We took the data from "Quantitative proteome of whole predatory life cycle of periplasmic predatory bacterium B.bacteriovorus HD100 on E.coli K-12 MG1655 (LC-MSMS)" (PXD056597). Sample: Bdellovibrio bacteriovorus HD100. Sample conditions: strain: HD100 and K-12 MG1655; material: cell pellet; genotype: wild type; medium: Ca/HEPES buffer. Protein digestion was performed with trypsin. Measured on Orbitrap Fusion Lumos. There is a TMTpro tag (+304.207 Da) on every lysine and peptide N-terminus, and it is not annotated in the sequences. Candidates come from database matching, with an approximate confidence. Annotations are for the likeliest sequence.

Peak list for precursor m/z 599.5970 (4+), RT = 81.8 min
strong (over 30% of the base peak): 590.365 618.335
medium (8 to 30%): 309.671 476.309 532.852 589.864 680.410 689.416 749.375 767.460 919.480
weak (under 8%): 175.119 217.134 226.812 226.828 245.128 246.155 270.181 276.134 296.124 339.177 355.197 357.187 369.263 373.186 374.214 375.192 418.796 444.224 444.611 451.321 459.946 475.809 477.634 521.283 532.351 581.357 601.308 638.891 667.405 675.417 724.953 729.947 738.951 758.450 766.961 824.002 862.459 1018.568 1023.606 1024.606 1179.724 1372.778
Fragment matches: 175.12 is y1, 217.13 is int(PF-CO), 245.13 is int(PF), 246.16 is y2, 270.18 is int(VGL), 276.13 is int(FQ), 309.67 is y5^2+, 355.20 is int(PTVG), 357.19 is y3-NH3, 369.26 is b1^2+, 373.19 is int(PFQ), 374.21 is y3, 375.19 is y6^2+, 418.80 is b2^2+, 444.22 is int(PFQA), 476.31 is b3^2+, 521.28 is y4, 532.85 is b4^2+, 581.36 is b5-H2O^2+, 590.37 is b5^2+, 601.31 is y5-NH3, 618.34 is y5, 638.89 is b6^2+, 680.41 is b7-H2O^2+, 689.42 is b7^2+, 729.95 is b8-H2O^2+, 738.95 is b8^2+, 749.38 is y6, 758.45 is b9-H2O^2+, 767.46 is b9^2+, 824.00 is b10^2+, 862.46 is y7, 919.48 is y8, 1179.72 is b5
Call: KVDIDPTVGLMPFQAR
Assignment confidence: 99%
PTMs: only the fixed ones
Elemental formula: C96[13C]14H181N23[15N]4O29S
Mass error: -0.1 ppm
Order not shown by the fragments: none